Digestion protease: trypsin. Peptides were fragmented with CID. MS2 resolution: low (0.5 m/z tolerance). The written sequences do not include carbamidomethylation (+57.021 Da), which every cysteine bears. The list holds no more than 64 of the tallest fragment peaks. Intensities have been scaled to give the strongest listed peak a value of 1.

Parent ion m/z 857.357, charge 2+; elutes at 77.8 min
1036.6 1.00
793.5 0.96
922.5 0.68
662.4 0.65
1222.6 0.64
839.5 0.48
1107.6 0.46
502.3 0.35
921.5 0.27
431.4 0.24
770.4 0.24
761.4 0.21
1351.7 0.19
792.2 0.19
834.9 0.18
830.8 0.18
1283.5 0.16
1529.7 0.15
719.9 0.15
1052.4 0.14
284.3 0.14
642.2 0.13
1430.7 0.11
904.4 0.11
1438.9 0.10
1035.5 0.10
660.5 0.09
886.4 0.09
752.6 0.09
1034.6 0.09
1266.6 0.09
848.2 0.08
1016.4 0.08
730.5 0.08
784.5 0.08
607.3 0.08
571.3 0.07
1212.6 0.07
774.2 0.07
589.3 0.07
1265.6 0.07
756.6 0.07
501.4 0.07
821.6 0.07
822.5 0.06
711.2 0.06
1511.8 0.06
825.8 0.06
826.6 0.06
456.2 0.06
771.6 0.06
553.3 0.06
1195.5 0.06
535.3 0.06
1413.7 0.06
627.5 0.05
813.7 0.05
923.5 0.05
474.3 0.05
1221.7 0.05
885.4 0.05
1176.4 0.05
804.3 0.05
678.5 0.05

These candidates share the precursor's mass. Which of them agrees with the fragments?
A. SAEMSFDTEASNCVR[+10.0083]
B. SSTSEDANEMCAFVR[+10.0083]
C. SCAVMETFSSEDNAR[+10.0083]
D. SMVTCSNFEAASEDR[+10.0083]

B = SSTSEDANEMCAFVR[+10.0083]. A count of matched b and y ions gives 4 for A, 23 for B, 4 for C and 2 for D.

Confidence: 99%
Annotation: 1036.6 = y8 | 793.5 = y6 | 922.5 = y7 | 662.4 = y5 | 1222.6 = y10 | 1107.6 = y9 | 502.3 = y4 | 921.5 = b9 | 431.4 = y3 | 770.4 = y13^2+ | 761.4 = y13-H2O^2+ | 1351.7 = y11 | 1283.5 = b12 | 1529.7 = b14 | 719.9 = y12^2+ | 1052.4 = b10 | 284.3 = y2 | 1430.7 = b13 | 904.4 = b9-NH3 | 1438.9 = y12 | 1035.5 = b10-NH3 | 1034.6 = b10-H2O | 1266.6 = b12-NH3 | 607.3 = b6 | 1212.6 = b11 | 589.3 = b6-H2O | 1265.6 = b12-H2O | 1195.5 = b11-NH3 | 1413.7 = b13-NH3 | 923.5 = y7 isotope | 474.3 = b5-H2O | 678.5 = b7